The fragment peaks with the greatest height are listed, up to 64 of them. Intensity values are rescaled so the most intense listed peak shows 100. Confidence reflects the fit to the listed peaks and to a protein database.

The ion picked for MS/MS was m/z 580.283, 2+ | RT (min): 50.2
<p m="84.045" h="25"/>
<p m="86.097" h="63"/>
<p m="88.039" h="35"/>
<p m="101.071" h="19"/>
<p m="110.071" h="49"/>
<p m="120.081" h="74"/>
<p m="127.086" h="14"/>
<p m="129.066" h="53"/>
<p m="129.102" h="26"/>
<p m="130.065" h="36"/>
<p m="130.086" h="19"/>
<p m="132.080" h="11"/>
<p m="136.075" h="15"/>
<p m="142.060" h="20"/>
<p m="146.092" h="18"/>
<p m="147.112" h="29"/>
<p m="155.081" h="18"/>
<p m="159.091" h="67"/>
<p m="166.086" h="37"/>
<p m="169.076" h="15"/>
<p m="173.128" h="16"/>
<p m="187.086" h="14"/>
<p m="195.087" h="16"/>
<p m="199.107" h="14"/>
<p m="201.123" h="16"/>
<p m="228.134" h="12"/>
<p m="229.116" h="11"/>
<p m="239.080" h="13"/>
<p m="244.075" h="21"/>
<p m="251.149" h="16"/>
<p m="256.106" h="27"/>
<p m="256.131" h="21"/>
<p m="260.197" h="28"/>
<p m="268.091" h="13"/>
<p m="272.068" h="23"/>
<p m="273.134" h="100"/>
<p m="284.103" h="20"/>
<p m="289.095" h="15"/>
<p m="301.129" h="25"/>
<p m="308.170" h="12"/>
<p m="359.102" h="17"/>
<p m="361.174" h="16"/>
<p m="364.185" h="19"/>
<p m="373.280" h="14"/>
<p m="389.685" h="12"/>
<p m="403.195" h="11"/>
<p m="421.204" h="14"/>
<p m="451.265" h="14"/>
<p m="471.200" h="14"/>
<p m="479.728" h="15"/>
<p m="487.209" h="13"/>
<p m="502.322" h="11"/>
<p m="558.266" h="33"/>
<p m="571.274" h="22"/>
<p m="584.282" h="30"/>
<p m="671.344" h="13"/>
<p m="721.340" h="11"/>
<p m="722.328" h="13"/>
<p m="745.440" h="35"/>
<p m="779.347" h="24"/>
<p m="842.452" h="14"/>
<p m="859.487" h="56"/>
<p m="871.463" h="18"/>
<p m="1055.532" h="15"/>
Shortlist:
- QC(cam)SILHGPTF (prob. 0.99)
Modified residues: carbamidomethylation on C2 | Chemical formula: C51H78N14O15S | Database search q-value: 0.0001 | Residues the ladder does not order: Q1-C2, S3-I4, P8-T9
Assigned peaks: y1 (166.086), y3 (364.185), y4 (421.204), y5 (558.266), y6 (671.344), y8 (871.463), b2 (289.095), y4-H2O (403.195), b2-NH3 (272.068), b3-NH3 (359.102), b4-H2O (471.200), b5-H2O (584.282), b6-H2O (721.340), b6-NH3 (722.328), b6-H2O++ (361.174), b7-NH3 (779.347), b7-H2O++ (389.685), a1 (101.071), prec-H2O++ (571.274), internal LHG (308.170), internal SILH (451.265), immonium Q-NH3 (84.045), immonium L/I (86.097), immonium H (110.071), immonium F (120.081)

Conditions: Taxon: Homo sapiens. Sample details: material: saliva. Proteolytic enzyme: trypsin. Mass spectrometer Q Exactive, fragmentation HCD.